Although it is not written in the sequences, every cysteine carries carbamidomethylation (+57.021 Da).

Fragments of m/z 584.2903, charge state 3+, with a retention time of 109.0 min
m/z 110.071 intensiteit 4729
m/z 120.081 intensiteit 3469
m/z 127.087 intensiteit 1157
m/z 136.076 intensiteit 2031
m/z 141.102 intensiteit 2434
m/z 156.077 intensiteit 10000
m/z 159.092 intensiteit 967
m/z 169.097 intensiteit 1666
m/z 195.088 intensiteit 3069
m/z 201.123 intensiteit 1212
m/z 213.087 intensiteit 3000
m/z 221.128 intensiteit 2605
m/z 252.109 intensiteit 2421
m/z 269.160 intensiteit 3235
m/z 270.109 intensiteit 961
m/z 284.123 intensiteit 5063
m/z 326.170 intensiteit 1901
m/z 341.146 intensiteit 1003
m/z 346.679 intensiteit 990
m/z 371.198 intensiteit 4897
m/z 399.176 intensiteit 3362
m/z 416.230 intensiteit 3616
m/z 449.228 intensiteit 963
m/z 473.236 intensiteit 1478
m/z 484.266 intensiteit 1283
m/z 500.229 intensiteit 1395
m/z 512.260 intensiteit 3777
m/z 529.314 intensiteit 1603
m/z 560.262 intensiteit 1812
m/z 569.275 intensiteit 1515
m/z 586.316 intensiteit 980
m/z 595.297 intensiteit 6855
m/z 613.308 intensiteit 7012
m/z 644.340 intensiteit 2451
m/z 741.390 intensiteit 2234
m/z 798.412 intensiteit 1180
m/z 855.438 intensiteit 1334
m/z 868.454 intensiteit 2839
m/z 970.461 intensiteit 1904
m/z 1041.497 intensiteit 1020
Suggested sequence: GHGFITPADGGPDIFLH [confident]
Monoisotopic mass: 1749.8475 Da
Cleavages seen: 15 of 16
Protein's organism: Mus musculus
Observed mass: 1749.849 Da
Termini: one end was not made by the enzyme
Stretches of unproven order: G1-H2
Peaks accounted for: 110.07: imm(H), 120.08: imm(F), 141.10: PA-CO internal, 156.08: y(1), 169.10: PA internal, 195.09: b(2), 213.09: PD internal, 252.11: b(3), 269.16: y(2), 270.11: GPD internal, 284.12: PAD internal, 326.17: PDI internal, 341.15: PADG internal, 346.68: b(7)-H2O²⁺, 371.20: y(6)²⁺, 399.18: b(4), 416.23: y(3), 473.24: PDIF internal, 484.27: a(5), 512.26: b(5), 529.31: y(4), 595.30: b(6)-H2O, 613.31: b(6), 644.34: y(5), 741.39: y(6), 798.41: y(7), 855.44: y(8), 970.46: y(9), 1041.50: y(10)

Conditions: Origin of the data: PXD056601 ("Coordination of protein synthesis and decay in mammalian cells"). Material from Mus musculus was analysed. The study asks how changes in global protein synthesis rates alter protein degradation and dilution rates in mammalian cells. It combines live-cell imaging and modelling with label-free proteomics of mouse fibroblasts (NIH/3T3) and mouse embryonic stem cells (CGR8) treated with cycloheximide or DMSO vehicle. Protease for the digest: trypsin. Data were collected with HCD fragmentation on Orbitrap Exploris 480.